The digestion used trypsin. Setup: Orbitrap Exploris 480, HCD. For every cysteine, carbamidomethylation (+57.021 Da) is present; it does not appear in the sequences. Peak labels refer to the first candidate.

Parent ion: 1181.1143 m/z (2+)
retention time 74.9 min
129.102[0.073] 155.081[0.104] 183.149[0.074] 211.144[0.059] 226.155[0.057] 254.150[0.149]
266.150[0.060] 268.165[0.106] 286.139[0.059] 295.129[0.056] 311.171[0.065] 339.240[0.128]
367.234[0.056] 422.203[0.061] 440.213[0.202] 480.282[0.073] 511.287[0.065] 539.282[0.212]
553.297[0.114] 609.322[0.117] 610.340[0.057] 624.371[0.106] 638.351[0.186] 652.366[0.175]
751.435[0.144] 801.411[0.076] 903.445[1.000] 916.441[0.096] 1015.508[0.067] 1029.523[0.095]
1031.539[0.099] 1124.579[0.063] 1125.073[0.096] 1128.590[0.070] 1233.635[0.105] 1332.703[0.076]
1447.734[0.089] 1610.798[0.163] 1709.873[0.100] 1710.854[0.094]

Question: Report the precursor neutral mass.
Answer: A neutral mass of 2360.214 Da follows from (m/z − 1.00728) × 2.

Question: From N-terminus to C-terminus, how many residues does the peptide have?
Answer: 22 residues in total.

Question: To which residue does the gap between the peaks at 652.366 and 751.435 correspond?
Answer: The spacing of 99.069 matches valine (V), whose residue mass is 99.068.

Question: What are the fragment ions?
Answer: y2 +FE (295.129) | y8 (903.445) | y9 +K (1031.539) | y11 +TT (1233.635) | y12 +V (1332.703) | y13 +D (1447.734) | y14 +Y (1610.798) | y15 +V (1709.873) | y21++ (1124.579) | b2 +IP (211.144) | b3 +G (268.165) | b4 +V (367.234) | b6 +GE (553.297) | b7 +V (652.366) | b8 +V (751.435) | b10 +YD (1029.523) | b11 +V (1128.590) | a2 (183.149) | a4 (339.240) | a7 (624.371) | internal-PG (155.081) | internal-KP (226.155) | internal-PGV (254.150) | internal-PPA (266.150) | internal-VGE (286.139) | internal-PGVG (311.171) | internal-PGVGE (440.213) | internal-PPATI (480.282) | internal-PGVGEV (539.282) | internal-PPATIE (609.322) | y21++ isotope (1125.073)

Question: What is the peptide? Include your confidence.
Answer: IPGVGEVVYDVTTKPPATIEFE - 99%